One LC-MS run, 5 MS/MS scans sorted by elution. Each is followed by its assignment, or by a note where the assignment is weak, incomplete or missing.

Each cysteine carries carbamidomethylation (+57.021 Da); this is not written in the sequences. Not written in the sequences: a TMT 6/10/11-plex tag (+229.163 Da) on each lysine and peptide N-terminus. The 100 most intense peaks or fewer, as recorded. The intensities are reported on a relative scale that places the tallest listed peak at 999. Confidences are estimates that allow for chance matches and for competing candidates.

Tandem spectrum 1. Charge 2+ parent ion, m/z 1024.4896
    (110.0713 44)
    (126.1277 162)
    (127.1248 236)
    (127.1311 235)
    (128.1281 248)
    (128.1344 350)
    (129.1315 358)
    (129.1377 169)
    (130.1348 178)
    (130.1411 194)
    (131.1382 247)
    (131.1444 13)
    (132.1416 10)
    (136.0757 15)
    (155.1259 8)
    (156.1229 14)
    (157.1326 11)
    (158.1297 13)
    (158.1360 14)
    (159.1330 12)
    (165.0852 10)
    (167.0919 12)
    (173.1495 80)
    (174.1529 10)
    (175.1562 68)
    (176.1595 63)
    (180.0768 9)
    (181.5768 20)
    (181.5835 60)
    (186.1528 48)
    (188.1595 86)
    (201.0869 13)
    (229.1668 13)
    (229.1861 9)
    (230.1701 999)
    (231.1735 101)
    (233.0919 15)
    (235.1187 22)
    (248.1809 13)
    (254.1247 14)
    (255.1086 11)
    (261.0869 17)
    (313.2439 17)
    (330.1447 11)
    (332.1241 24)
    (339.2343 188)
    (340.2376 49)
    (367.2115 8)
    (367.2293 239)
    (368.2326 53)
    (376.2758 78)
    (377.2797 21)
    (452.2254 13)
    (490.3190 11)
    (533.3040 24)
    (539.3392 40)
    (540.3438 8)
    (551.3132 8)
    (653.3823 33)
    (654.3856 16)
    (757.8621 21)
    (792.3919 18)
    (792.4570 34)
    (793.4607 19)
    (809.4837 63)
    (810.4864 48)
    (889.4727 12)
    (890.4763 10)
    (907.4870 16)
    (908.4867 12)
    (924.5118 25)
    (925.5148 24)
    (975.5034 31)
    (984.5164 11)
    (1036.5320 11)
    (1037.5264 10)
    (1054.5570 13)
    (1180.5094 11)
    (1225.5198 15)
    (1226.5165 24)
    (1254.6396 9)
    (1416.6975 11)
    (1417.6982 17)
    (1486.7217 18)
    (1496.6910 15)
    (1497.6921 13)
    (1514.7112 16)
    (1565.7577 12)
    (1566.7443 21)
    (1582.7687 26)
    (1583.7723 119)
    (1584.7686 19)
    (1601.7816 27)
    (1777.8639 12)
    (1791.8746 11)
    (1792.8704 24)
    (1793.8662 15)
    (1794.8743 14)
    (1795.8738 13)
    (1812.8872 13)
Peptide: HPS[Phospho]YAEEDRNYK with an M+1 precursor
Certainty: 0.95
Elemental formula: C81[13C]8H134N21[15N]2O30P; Calculated monoisotopic mass: 2045.9614 Da
Interpreted peaks: cleaved tag (230.17), tag reporter (129.13), tag reporter (128.13), tag reporter (128.13), tag reporter (131.14), b1 (367.23), tag reporter (127.12), tag reporter (127.13), tag reporter (130.14), a1 (339.23), tag reporter (130.13), tag reporter (129.14), tag reporter (126.13), y11-H3PO4 M+1 (1583.77), cleaved tag M+1 (231.17), y1 (376.28), y4 (809.48), b1 M+1 (368.23), a1 M+1 (340.24), y4 M+1 (810.49), immonium H (110.07), y2 (539.34), y4-NH3 (792.46), y3 (653.38), y11-H3PO4 (1582.77), y5 (924.51), b3-H3PO4 (533.30), y5 M+1 (925.51), y1 M+1 (377.28), y11-H3PO4 M+2 (1584.77), y4-NH3 M+1 (793.46), y9 M+1 (1417.70), y5-NH3 (907.49), y3 M+1 (654.39), immonium Y (136.08), tag reporter (131.14), y5-NH3 M+1 (908.49), y9 (1416.70), y6-NH3 (1036.53), tag reporter M+1 (132.14), y6-NH3 M+1 (1037.53), y2 M+1 (540.34)

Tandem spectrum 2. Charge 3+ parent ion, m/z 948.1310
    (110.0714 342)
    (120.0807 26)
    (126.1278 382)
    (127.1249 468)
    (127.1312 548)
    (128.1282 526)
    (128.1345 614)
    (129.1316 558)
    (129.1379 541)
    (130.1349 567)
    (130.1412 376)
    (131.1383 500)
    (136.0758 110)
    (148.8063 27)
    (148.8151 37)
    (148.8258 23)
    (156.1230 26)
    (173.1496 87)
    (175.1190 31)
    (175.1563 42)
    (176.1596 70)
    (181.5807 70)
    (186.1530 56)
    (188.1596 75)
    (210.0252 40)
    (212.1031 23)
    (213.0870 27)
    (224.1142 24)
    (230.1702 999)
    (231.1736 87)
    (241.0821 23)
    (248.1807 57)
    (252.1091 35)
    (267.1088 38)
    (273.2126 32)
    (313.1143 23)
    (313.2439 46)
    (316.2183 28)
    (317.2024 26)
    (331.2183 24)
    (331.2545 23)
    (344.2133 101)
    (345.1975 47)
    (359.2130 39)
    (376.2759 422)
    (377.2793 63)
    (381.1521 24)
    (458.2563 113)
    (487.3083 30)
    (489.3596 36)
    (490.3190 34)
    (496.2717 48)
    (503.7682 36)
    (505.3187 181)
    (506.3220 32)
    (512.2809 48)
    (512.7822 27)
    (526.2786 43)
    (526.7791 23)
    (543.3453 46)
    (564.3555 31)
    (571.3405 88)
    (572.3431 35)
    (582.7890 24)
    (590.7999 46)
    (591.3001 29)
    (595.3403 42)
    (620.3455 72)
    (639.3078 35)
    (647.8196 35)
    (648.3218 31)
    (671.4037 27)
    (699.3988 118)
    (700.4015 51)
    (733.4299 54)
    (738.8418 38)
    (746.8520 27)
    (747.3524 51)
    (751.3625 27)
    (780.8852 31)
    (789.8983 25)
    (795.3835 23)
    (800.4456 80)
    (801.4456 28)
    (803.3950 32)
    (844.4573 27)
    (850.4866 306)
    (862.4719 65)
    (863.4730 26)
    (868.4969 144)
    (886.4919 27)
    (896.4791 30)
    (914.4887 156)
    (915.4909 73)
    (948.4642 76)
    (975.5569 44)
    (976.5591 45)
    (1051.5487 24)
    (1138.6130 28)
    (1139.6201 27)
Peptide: NNLQTNHENES[Phospho]LYIELDEK with an M+1 precursor
Certainty: 0.99
Elemental formula: C113[13C]8H192N29[15N]2O45P; Calculated monoisotopic mass: 2840.3635 Da; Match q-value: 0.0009
Interpreted peaks: cleaved tag (230.17), tag reporter (128.13), tag reporter (130.13), tag reporter (129.13), tag reporter (127.13), tag reporter (129.14), tag reporter (128.13), tag reporter (131.14), tag reporter (127.12), y1 (376.28), tag reporter (126.13), tag reporter (130.14), immonium H (110.07), y2 (505.32), b6 (914.49), b4 (699.40), b2 (458.26), immonium Y (136.08), b1 (344.21), b3 (571.34), cleaved tag M+1 (231.17), b5 (800.45), b6 M+1 (915.49), y3 (620.35), y5 (862.47), y1 M+1 (377.28), y4 (733.43), b11-H3PO4^2+ M+1 (747.35), b4 M+1 (700.40), a3 (543.35), b8^2+ (590.80), y6 M+1 (976.56), y6 (975.56), b7^2+ (526.28), int(HE) (267.11), int(NH) (252.11), b9-NH3^2+ (639.31), b3 M+1 (572.34), b9^2+ (647.82), b12-H3PO4^2+ (803.40), y2 M+1 (506.32), b9^2+ M+1 (648.32), b6-H2O (896.48), y2-H2O (487.31), b8^2+ M+1 (591.30), b5 M+1 (801.45), a1 (316.22), y7 (1138.61), b11-H3PO4^2+ (746.85), a6 (886.49), y7 M+1 (1139.62), a4 (671.40), y5-H2O (844.46), y5 M+1 (863.47), int(NHE) (381.15), int(NH-CO) (224.11), b7 (1051.55), y17^3+ (795.38), b7^2+ M+1 (526.78)

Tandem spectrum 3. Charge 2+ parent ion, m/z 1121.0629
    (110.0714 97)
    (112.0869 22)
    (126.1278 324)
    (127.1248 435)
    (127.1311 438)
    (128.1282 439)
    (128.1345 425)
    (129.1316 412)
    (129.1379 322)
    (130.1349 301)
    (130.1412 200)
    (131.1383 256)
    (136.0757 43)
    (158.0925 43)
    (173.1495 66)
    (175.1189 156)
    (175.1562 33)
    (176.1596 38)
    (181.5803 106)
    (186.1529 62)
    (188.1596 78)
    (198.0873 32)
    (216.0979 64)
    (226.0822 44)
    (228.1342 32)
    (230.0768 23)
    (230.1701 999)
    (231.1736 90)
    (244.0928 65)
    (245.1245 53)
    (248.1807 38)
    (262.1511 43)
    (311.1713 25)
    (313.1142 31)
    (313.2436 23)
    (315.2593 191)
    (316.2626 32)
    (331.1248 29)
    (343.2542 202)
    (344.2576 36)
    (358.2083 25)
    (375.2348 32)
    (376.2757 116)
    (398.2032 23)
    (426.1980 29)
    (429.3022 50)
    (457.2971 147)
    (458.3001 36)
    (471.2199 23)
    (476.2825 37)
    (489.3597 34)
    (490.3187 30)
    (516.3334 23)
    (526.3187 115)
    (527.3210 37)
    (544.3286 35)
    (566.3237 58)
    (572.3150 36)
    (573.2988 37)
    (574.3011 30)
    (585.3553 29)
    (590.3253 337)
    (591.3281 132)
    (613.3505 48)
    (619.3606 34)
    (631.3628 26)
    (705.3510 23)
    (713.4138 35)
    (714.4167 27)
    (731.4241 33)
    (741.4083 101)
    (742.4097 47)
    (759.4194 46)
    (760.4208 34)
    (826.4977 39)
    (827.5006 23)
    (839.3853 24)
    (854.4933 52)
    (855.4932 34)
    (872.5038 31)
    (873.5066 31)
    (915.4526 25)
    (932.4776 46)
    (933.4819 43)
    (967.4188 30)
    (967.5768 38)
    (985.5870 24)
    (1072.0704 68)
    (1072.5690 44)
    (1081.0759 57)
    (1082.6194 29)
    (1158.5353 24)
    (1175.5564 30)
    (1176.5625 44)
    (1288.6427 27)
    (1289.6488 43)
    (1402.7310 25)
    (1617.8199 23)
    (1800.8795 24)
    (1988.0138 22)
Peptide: LNSS[Phospho]QLLNENLDNTLSR with an M+1 precursor
Certainty: 0.85
Runners-up: LNS[Phospho]SQLLNENLDNTLSR with an M+1 precursor (prob. 0.10); LNSS[Phospho]QLLN[Deamidated]ENLDNTLSR (prob. 0.05)
Elemental formula: C87[13C]4H156N26[15N]O36P; Calculated monoisotopic mass: 2239.1048 Da; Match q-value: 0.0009
Interpreted peaks (top candidate): cleaved tag (230.17), tag reporter (128.13), tag reporter (127.13), tag reporter (127.12), tag reporter (128.13), tag reporter (129.13), y5 (590.33), tag reporter (126.13), tag reporter (129.14), tag reporter (130.13), tag reporter (131.14), b1 (343.25), tag reporter (130.14), a1 (315.26), y1 (175.12), b2 (457.30), y5 M+1 (591.33), b3-H2O (526.32), b5-H3PO4 (741.41), cleaved tag M+1 (231.17), y2-NH3 (245.12), b6-H3PO4 (854.49), a2 (429.30), b4-H3PO4 (613.35), b5-H3PO4 M+1 (742.41), y8 (932.48), y10 M+1 (1176.56), y11 M+1 (1289.65), y1-NH3 (158.09), y2 (262.15), y8 M+1 (933.48), b7-H3PO4 (967.58), y5-NH3 (573.30), y4 (476.28), b3-H2O M+1 (527.32), b2 M+1 (458.30), b1 M+1 (344.26), y5-H2O (572.32), b3 (544.33), b6-H3PO4 M+1 (855.49), y3 (375.23), a1 M+1 (316.26), int(DNT-H2O) (313.11), y10 (1175.56), y5-NH3 M+1 (574.30), int(DNT) (331.12), y11 (1288.64), y8-NH3 (915.45), y3-NH3 (358.21), b5 (839.39), y10-NH3 (1158.54), a3 (516.33), y6 (705.35), int(LNEN) (471.22), immonium R-NH3 (112.09)

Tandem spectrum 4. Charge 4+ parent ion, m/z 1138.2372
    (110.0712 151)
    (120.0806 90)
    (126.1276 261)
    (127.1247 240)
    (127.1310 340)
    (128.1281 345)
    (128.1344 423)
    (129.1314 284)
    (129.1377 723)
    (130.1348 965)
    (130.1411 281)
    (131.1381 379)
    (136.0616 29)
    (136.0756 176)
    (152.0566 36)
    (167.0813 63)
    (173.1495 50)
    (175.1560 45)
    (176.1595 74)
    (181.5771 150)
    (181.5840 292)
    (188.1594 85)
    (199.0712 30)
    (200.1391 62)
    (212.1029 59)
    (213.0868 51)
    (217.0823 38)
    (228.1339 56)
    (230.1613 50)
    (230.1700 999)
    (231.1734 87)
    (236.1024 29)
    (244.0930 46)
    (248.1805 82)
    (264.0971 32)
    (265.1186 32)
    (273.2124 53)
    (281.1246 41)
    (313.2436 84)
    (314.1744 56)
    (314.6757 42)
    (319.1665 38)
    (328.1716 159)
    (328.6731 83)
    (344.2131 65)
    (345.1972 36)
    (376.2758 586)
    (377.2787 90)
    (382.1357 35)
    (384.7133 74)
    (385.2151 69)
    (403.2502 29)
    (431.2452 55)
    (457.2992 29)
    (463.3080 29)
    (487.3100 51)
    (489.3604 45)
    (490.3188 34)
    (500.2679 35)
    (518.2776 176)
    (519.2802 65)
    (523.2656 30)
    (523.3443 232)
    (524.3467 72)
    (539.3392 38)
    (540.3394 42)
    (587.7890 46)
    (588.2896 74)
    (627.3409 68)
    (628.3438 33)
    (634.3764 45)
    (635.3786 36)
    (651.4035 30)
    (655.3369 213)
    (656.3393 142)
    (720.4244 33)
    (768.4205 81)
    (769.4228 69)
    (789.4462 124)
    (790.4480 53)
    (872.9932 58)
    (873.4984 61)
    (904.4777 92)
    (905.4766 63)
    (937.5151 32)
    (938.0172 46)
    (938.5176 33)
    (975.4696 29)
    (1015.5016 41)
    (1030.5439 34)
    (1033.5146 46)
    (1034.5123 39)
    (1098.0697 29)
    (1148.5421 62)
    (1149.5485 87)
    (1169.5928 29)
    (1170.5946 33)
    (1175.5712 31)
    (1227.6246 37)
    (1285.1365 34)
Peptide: NSSHLYNEIVKEGEYDNDDS[Phospho]PNFDEDS[Phospho]S[Phospho]QFK
Certainty: 0.45
Runners-up: NSSHLYNEIVKEGEY[Phospho]DNDDS[Phospho]PNFDEDSS[Phospho]QFK (prob. 0.20); NSSHLYNEIVKEGEY[Phospho]DNDDS[Phospho]PNFDEDS[Phospho]SQFK (prob. 0.10); NSSHLYNEIVKEGEY[Phospho]DNDDSPNFDEDS[Phospho]S[Phospho]QFK (prob. 0.10)
Interpreted peaks (top candidate): cleaved tag (230.17), tag reporter (130.13), tag reporter (129.14), y1 (376.28), tag reporter (128.13), tag reporter (131.14), tag reporter (128.13), tag reporter (127.13), tag reporter (129.13), tag reporter (130.14), tag reporter (126.13), tag reporter (127.12), y2 (523.34), b4 (655.34), immonium Y (136.08), b3 (518.28), b4^2+ (328.17), immonium H (110.07), b4 M+1 (656.34), immonium F (120.08), y1 M+1 (377.28), cleaved tag M+1 (231.17), b4^2+ M+1 (328.67), b5 (768.42), b5^2+ (384.71), y2 M+1 (524.35), b5^2+ M+1 (385.22), b5 M+1 (769.42), a4 (627.34), b1 (344.21), b3 M+1 (519.28), b2 (431.25), b8^2+ (587.79), y3-NH3 (634.38), b4-H2O^2+ (319.17), y3-NH3 M+1 (635.38), b3-H2O (500.27), y4-H3PO4 (720.42), a4 M+1 (628.34), b7^2+ (523.27), y3 (651.40), a2 (403.25)

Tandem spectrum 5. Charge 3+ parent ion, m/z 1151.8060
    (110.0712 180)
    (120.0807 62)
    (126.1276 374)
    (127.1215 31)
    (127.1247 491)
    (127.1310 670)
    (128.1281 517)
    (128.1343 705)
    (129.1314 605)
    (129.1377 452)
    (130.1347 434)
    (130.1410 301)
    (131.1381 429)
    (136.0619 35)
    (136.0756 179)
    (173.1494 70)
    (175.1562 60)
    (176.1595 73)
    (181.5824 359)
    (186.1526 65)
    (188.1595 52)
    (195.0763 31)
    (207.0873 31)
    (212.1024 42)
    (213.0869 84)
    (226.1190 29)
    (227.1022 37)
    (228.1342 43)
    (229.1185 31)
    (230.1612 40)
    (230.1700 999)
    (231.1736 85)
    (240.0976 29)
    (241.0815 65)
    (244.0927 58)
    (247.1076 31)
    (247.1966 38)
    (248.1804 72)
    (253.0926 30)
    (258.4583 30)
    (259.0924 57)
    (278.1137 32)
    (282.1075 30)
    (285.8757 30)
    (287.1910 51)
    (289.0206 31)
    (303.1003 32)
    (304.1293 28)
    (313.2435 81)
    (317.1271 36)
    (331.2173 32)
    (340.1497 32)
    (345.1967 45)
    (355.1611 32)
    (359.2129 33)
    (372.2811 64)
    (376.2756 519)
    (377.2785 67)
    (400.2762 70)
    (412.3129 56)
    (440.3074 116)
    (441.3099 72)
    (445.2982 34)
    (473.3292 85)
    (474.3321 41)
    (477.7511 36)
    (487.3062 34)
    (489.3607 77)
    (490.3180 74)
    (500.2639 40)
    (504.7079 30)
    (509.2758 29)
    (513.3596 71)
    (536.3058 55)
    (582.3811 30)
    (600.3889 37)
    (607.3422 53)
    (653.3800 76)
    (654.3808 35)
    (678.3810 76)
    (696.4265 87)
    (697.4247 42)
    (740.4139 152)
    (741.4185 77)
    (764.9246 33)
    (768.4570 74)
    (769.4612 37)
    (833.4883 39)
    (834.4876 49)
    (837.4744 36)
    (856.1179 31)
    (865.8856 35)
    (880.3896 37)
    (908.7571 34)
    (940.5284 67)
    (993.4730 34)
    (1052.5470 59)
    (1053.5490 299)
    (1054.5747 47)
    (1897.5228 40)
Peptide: GILS[Phospho]NHS[Phospho]NSSY[Phospho]M[Oxidation]NNS[Phospho]DINSISYNK
Certainty: 0.10
Runners-up: GILSNHS[Phospho]NS[Phospho]SY[Phospho]M[Oxidation]NNS[Phospho]DINSISYNK (prob. 0.10); GILS[Phospho]NHS[Phospho]NS[Phospho]SYM[Oxidation]NNS[Phospho]DINSISYNK (prob. 0.10); GILSNHS[Phospho]NSS[Phospho]Y[Phospho]M[Oxidation]NNS[Phospho]DINSISYNK (prob. 0.10)
Interpreted peaks (top candidate): cleaved tag (230.17), tag reporter (128.13), tag reporter (127.13), tag reporter (129.13), y1 (376.28), tag reporter (128.13), tag reporter (127.12), tag reporter (129.14), tag reporter (130.13), tag reporter (131.14), tag reporter (126.13), tag reporter (130.14), immonium H (110.07), immonium Y (136.08), y4 (740.41), b5-H3PO4 (696.43), cleaved tag M+1 (231.17), y4 M+1 (741.42), y3 (653.38), y2 (490.32), b3 (513.36), b2 (400.28), y1 M+1 (377.28), y6 (940.53), a2 (372.28), b1 (287.19), y7 (1054.57), b5-H3PO4 M+1 (697.42), b6-H3PO4 (833.49), y3 M+1 (654.38), tag reporter (127.12), b4-H3PO4 (582.38)

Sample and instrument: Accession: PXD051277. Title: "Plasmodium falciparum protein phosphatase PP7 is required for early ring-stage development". Source organism: Plasmodium falciparum 3D7. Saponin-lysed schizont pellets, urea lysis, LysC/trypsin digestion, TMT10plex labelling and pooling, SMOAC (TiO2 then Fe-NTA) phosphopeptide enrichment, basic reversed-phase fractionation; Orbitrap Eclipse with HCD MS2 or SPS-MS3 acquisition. Sample conditions: strain: 3D7 DiCre PP7-HA:loxP; material: schizonts (saponin-lysed parasite pellet); medium: RPMI 1640 with Albumax II in human erythrocytes; extract: SMOAC phosphopeptide enrichment, basic reversed-phase fractionation; tmt channels: vehicle (DMSO) vs rapamycin-induced PP7 disruption, 5 each; fraction: fraction 4. The protease used was trypsin. Spectra from Orbitrap Eclipse, fragmentation method HCD.